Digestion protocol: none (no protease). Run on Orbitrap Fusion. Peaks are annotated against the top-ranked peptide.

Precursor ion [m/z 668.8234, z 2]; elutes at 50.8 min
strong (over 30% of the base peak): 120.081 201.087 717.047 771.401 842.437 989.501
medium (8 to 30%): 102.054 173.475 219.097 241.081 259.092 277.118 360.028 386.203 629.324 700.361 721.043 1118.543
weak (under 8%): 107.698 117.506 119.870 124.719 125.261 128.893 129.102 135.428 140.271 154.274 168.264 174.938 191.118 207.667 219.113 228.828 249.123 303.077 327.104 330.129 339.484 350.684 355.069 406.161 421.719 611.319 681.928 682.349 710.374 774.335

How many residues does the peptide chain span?
Length: 13 residues.

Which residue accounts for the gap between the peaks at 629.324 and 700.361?
That is a gap of 71.037, so it matches alanine (A) (residue mass 71.037).

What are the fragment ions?
mz,ion
219.097,y2 +EA
629.324,b6
700.361,b7 +A
350.684,b7++
771.401,b8 +A
386.203,b8++
842.437,b9 +A
421.719,b9++
989.501,b10 +F
1118.543,b11 +E
201.087,y2-H2O
330.129,y3-H2O
611.319,b6-H2O
682.349,b7-H2O
191.118,internal-AF-CO
219.113,internal-AF
241.081,internal-EE-H2O
249.123,internal-FE-CO
259.092,internal-EE
277.118,internal-FE
406.161,internal-FEE
102.054,immonium E
120.081,immonium F

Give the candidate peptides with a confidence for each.
1. KDATNVAAAFEEA	very high

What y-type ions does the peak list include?
y2.